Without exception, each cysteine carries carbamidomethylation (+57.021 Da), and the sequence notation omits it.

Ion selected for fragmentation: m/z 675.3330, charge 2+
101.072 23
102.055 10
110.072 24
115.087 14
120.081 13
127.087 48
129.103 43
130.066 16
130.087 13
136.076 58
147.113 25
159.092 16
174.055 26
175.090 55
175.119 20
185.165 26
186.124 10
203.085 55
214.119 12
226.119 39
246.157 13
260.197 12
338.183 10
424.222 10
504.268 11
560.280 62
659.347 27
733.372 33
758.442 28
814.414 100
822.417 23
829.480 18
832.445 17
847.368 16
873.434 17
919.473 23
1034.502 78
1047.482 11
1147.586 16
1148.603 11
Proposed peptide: AMLN(+0.98)SVTQEDLK (confidence 0.99)
Modifications: deamidation on N4
Calculated mass: 1348.6544 Da
Precursor error: -2.2 ppm
Bonds covered: 8 of 11
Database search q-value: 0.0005
From protein: ATP-dependent 6-phosphofructokinase (pfk, O15648)
Measured neutral mass: 1348.651 Da
Residues the ladder does not order: A1-M2, T7-Q8, E9-D10
Peaks accounted for:
mz,ion
147.113,y1
260.197,y2
504.268,y4
733.372,y6
832.445,y7
919.473,y8
1034.502,y9
1147.586,y10
203.085,b2
129.103,y1-18
130.087,y1-17
175.090,a2
101.072,imm(Q)
102.055,imm(E)

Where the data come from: The biological source of the sample is Trypanosoma brucei. Conditions of this sample: material: cells; time: bloodstream form. Protease: trypsin. Recorded on Q Exactive. Peaks come from MaxQuant's processed lists, in which most multiply charged fragments are given as 1+.